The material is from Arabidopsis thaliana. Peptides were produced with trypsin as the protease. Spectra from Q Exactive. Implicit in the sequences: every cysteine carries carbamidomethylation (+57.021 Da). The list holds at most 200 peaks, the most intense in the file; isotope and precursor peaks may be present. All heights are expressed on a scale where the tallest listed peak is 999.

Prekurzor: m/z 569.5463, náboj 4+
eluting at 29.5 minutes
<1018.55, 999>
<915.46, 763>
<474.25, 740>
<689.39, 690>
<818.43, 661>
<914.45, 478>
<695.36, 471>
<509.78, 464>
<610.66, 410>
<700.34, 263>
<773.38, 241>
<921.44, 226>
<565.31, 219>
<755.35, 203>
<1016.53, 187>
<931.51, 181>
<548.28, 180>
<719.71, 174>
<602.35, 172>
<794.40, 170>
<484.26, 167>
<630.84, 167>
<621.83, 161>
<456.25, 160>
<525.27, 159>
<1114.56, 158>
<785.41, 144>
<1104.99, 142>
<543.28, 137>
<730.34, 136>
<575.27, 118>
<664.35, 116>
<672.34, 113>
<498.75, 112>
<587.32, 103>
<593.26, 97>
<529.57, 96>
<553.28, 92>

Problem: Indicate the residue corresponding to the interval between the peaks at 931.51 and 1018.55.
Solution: The residue mass of serine (S) is 87.03, which matches the gap of 87.04.

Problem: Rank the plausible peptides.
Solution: TESKPETLEEISLESKPETK 99%

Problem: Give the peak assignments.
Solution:
y4-H2O 456.25
y4 474.25
y9++ 509.78
b5-H2O 525.27
b5 543.28
y5 602.35
y16+++ 610.66
y11-H2O++ 621.83
y11++ 630.84
y6 689.39
y12++ 695.36
b7-H2O 755.35
b7 773.38
y7 818.43
y16++ 915.46
y8 931.51
y9 1018.55

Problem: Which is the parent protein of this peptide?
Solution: Calcium-dependent protein kinase 1 (CPK1, Q06850), residues 81 to 100; number of other genes with the same peptide: 1.

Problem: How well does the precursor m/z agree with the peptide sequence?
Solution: Against the calculated m/z of 569.5442, the error is +3.6 ppm.

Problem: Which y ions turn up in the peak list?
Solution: y4, y5, y6, y7, y8, y9, y11, y12 and y16.

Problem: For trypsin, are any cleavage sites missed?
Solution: Missed sites: 0.